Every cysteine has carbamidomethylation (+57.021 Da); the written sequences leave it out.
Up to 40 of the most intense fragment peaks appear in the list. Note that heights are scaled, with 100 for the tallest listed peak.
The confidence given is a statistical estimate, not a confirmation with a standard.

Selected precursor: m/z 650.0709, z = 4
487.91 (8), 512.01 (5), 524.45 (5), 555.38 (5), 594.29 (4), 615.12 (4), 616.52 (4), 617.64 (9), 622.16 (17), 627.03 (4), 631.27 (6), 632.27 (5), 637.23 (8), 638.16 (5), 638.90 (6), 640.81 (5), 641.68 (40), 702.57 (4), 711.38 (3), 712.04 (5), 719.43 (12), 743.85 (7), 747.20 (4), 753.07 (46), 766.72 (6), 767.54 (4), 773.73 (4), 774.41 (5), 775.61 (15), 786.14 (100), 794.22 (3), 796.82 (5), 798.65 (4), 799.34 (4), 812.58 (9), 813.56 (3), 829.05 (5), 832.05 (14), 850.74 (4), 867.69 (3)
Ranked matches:
1. NQVTYEEAIQEPFHHGGESLIAK (fairly high)
Calculated monoisotopic mass: 2596.2558 Da
Precursor mass error: -0.5 ppm
Explained intensity: 44%
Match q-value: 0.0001
Residues the ladder does not order: N1-Q2, T4-A8, I9-H15, G16-K23
Matched peaks:
y21+++: 786.14
y20+++: 753.07
y14++ or b13++: 775.61
y15++: 832.05
y8: 774.41

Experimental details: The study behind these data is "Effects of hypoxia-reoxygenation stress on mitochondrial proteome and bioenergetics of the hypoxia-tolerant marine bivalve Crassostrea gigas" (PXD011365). Sample source (organism): Magallana gigas. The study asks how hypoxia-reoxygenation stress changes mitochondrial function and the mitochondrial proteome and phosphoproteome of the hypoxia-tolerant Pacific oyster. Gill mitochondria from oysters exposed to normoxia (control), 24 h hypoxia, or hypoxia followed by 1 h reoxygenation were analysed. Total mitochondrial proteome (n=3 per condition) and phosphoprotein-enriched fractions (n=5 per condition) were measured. Sample conditions: material: gill mitochondria; extract: phosphoprotein-enriched mitochondrial proteins. Proteolysis was carried out with trypsin. Fragment masses are of low resolution, good to about 0.5 m/z.